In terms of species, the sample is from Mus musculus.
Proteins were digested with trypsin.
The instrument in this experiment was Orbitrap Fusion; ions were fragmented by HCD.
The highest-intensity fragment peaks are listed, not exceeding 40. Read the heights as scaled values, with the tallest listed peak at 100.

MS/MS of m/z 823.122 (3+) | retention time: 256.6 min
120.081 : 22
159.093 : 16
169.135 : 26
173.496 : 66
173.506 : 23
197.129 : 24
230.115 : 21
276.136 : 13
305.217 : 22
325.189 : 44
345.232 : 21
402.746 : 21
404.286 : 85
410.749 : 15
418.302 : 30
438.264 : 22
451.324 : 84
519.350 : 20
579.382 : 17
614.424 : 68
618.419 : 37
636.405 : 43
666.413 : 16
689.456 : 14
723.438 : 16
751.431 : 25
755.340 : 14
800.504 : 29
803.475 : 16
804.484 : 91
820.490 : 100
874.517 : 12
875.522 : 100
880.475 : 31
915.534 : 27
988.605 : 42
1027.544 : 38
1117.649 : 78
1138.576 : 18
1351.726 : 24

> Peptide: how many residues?
It contains 16 residues.

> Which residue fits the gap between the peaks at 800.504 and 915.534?
The two peaks differ by 115.030; this matches aspartate (D), residue mass 115.027.

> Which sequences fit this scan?
[+304.2071]-VPIWDQDTQFLPGSQK[+304.2071] (near certain)

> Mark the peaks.
451.324: y1
579.382: y2
666.413: y3
723.438: y4
820.490: y5
410.749: y5²⁺
404.286: b1
614.424: b3
800.504: b4
915.534: b5
755.340: internal PIWDQD
120.081: immonium F
159.093: immonium W
305.217: intact tag
Likely also present: [+304.2071]-LTVADALEPVQFEDGQK[+304.2071] (3+, m/z 823.46): b2 519.350, b3 618.419, y3 636.405, b4 689.456, y4 751.431, b5 804.484, b6 875.522, y5 880.475, b7 988.605, y6 1027.544, b8 1117.649, y9 1351.726